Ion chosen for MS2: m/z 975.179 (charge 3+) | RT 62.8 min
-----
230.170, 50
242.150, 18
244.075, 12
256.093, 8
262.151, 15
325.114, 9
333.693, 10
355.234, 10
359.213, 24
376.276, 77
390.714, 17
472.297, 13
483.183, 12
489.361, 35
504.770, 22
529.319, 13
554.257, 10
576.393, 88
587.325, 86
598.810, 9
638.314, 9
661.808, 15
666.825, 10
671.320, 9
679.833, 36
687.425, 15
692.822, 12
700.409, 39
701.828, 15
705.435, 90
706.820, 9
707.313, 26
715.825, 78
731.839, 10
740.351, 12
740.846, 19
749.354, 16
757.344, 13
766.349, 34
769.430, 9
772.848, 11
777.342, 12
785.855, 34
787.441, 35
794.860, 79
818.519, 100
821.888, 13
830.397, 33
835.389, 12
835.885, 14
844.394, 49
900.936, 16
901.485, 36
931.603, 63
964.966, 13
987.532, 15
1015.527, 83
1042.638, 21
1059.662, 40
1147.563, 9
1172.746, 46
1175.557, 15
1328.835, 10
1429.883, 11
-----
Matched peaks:
y1: 376.276
y2: 489.361
y3: 576.393
y4: 705.435
y5: 818.519
y6: 931.603
y7: 1059.662
y8: 1172.746
y10: 1328.835
y11: 1429.883
b1: 359.213
b2: 472.297
b3: 587.325
b4: 700.409
b5: 787.441
b6: 901.485
b7: 1015.527
b8: 1175.557
y4-H2O: 687.425
y7-NH3: 1042.638
b5-H2O: 769.430
a7: 987.532
a8: 1147.563
internal LQ: 242.150
internal LQL: 355.234
intact tag: 230.170
Rank 1: [+229.1629]-ELDLSNNC[+57.0215]M[+15.9949]GDTGVLQLLESLK[+229.1629] (confidence 99%)
Chemical formula: C118[13C]8H213N29[15N]2O43S2
Source protein: Ribonuclease inhibitor (Rnh1, A6HXQ3)
Protein positions: 433-454

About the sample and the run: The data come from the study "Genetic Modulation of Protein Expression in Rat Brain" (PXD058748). Sample origin: Rattus norvegicus. Sample conditions: material: whole brain. The enzyme used for digestion was trypsin. Acquisition: HCD on Orbitrap Fusion.